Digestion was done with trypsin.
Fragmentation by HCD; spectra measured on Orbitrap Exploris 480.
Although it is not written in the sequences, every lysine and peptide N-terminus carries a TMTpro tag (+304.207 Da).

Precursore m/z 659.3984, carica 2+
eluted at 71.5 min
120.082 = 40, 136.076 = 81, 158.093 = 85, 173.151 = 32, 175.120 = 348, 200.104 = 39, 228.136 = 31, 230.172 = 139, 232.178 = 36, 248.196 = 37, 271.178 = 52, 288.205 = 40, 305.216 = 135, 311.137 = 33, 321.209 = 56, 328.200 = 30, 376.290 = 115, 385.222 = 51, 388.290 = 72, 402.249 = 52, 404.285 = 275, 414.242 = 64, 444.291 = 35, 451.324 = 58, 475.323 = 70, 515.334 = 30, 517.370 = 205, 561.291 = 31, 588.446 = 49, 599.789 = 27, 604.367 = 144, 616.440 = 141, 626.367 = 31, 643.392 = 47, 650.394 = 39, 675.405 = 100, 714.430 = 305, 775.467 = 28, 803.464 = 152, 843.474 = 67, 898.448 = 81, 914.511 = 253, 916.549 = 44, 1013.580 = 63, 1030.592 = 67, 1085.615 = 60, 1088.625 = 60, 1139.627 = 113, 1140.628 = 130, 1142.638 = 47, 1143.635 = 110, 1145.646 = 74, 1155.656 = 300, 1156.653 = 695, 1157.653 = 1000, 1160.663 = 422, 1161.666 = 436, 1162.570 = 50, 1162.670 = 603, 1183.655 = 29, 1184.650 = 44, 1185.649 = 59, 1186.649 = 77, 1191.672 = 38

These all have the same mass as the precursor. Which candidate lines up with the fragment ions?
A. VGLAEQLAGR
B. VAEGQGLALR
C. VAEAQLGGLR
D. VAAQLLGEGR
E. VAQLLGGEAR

The answer is C, VAEAQLGGLR.

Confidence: 0.99
Ions assigned:
| m/z | ion |
|---|---|
| 175.120 | y1 |
| 288.205 | y2 |
| 402.249 | y4 |
| 515.334 | y5 |
| 643.392 | y6 |
| 714.430 | y7 |
| 843.474 | y8 |
| 914.511 | y9 |
| 404.285 | b1 |
| 475.323 | b2 |
| 604.367 | b3 |
| 675.405 | b4 |
| 803.464 | b5 |
| 916.549 | b6 |
| 1030.592 | b8 |
| 158.093 | y1-NH3 |
| 271.178 | y2-NH3 |
| 328.200 | y3-NH3 |
| 385.222 | y4-NH3 |
| 626.367 | y6-NH3 |
| 376.290 | a1 |
| 775.467 | a5 |
| 650.394 | precursor-H2O²⁺ |
| 228.136 | internal-LGG |
| 305.216 | cleaved tag |